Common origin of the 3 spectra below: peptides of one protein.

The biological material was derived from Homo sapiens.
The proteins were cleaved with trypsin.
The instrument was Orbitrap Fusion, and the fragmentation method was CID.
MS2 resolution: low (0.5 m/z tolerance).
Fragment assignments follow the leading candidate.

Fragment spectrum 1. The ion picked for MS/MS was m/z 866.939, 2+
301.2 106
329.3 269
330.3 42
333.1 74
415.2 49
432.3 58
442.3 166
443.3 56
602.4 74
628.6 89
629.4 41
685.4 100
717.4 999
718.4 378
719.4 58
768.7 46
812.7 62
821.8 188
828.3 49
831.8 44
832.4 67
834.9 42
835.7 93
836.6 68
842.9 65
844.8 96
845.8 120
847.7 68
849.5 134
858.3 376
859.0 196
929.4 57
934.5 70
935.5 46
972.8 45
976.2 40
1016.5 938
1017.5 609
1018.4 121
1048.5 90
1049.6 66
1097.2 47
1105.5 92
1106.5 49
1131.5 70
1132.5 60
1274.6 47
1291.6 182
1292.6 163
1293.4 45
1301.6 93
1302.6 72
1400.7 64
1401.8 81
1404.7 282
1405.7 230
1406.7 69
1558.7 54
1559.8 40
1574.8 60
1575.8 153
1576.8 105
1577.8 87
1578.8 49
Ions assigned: y3 +GTR (333.1) | y4 +V (432.3) | y6 +PV (628.6) | y7 +G (685.4) | y10 +GC[Carbamidomethyl]N (1016.5) | y11 +D (1131.5) | y12 +C[Carbamidomethyl] (1291.6) | y13 +I (1404.7) | b1 +[TMT6plex]-V (329.3) | b2 +I (442.3) | b3 +C[Carbamidomethyl] (602.4) | b4 +D (717.4) | b6 +GC[Carbamidomethyl] (934.5) | b7 +N (1048.5) | b8 +G (1105.5) | b10 +PV (1301.6) | b11 +V (1400.7) | b13 +GT (1558.7) | y4-NH3 (415.2) | y12-NH3 (1274.6) | a1 (301.2) | precursor-H2O(2+) (858.3) | b2+i (443.3) | y6+i (629.4) | b4+i (718.4) | b6+i (935.5) | y10+i (1017.5) | b7+i (1049.6) | b8+i (1106.5) | y11+i (1132.5) | y12+i (1292.6) | b10+i (1302.6) | y13+i (1405.7) | b13+i (1559.8)
Rank 1: [TMT6plex]-VIC[Carbamidomethyl]DGC[Carbamidomethyl]NGPVVGTR - 0.99

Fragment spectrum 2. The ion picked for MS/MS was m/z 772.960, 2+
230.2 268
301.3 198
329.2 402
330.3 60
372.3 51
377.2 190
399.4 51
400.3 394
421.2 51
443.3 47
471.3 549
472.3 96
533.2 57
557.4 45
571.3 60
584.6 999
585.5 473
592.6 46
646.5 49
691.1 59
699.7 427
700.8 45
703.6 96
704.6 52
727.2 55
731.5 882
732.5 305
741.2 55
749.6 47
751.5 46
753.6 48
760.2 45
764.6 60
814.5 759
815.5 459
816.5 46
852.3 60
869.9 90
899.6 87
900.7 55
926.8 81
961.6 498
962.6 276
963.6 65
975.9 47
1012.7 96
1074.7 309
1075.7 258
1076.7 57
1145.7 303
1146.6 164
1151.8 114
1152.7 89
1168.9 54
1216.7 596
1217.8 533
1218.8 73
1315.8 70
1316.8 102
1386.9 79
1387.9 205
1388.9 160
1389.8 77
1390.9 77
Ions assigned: y4 (377.2) | y5 +R (533.2) | y6 +L (646.5) | y8 +PA (814.5) | y9 +F (961.6) | y10 +L (1074.7) | y11 +A (1145.7) | y12 +A (1216.7) | b1 +[TMT6plex]-V (329.2) | b2 +A (400.3) | b3 +A (471.3) | b4 +L (584.6) | b5 +F (731.5) | b7 +PA (899.6) | b8 +L (1012.7) | b9 +R (1168.9) | b9-NH3 (1151.8) | a1 (301.3) | a2 (372.3) | a3 (443.3) | a5 (703.6) | b3+i (472.3) | b4+i (585.5) | b5+i (732.5) | y8+i (815.5) | b7+i (900.7) | y9+i (962.6) | y10+i (1075.7) | y11+i (1146.6) | b9-NH3+i (1152.7) | y12+i (1217.8)
Rank 1: [TMT6plex]-VAALFPALRPGGF - 0.99

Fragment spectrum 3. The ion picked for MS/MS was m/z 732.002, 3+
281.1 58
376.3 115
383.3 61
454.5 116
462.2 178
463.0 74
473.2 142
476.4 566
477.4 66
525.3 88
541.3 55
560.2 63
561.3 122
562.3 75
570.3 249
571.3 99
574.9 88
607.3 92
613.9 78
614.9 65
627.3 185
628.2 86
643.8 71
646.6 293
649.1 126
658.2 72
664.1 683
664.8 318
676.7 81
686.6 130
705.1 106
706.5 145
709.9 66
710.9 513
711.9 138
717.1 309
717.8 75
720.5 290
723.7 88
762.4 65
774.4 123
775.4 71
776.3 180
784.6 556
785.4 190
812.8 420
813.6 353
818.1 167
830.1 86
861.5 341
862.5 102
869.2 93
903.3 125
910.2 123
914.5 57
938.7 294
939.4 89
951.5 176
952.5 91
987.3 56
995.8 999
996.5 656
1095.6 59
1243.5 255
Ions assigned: y3 +GNW (376.3) | y4 +P (473.2) | y5 +P (570.3) | y6 +G (627.3) | y7 +M[Oxidation] (774.4) | y8 +E (903.3) | y11 +PGW (1243.5) | y16(2+) (914.5) | b3 +[TMT6plex]-HGH (561.3) | b5(2+) +FG (383.3) | b6 +W (951.5) | b6(2+) (476.4) | b9(2+) +PGW (646.6) | b10(2+) +E (710.9) | b11(2+) +M[Oxidation] (784.6) | b12(2+) +G (812.8) | b13(2+) +P (861.5) | b13(3+) (574.9) | b14(2+) +P (910.2) | b15(2+) +G (938.7) | b16(2+) +N (995.8) | b16(3+) (664.1) | y5+i (571.3) | y6+i (628.2) | b6+i (952.5)
Rank 1: [TMT6plex]-HGHFGWPGWEM[Oxidation]GPPGNW - 0.99

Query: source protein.
Sequestosome-1 (SQSTM1, Q13501).

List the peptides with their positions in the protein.
VAALFPALRPGGF (51-63), VICDGCNGPVVGTR (126-139), HGHFGWPGWEMGPPGNW (190-206).

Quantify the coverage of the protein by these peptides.
The protein has 440 residues and they cover 44 of them (10%).